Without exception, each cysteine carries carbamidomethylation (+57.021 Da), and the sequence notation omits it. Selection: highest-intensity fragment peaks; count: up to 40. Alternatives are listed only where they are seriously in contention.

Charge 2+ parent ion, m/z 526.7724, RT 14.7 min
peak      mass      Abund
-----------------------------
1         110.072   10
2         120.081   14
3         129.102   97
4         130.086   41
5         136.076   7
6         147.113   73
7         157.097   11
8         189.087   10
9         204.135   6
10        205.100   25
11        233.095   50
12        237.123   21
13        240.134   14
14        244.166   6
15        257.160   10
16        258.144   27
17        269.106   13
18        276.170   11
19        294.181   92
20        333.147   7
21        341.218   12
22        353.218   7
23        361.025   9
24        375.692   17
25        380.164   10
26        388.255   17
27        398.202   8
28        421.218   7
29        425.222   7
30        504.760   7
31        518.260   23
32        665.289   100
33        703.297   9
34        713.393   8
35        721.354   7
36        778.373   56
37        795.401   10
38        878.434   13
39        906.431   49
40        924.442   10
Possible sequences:
- TYREDLQK 95%
PTMs: none | Formula: C45H73N13O16 | Monoisotopic mass: 1051.5298 Da | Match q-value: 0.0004 | From protein: Ketol-acid reductoisomerase, mitochondrial (A0A0F7SK34) | Observed mass: 1051.530 Da | Order taken from the database: T1-R3, E4-D5
Identified fragments: b5+ 665.289 | y1-H2O+ 129.102 | y1+ 147.113 | b6+ 778.373 | b7+ 906.431 | y1-NH3+ 130.086 | y2-NH3+ 258.144 | parent-NH3++ 518.260 | a2+ 237.123 | y3+ 388.255 | a7+ 878.434 | y2-H2O+ 257.160 | b5++ 333.147 | b3+ 421.218 | Y immonium 136.076

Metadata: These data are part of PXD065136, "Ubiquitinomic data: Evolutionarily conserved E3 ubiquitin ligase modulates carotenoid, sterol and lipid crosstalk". Taxonomy: Phaffia rhodozyma. Sample conditions: strain: CBS 6938; material: cells; time: 12 h culture; extract: K-ε-GG ubiquitin remnant peptide enrichment. Digested with trypsin. Mass spectrometer: Q Exactive HF-X. Fragmentation method: HCD.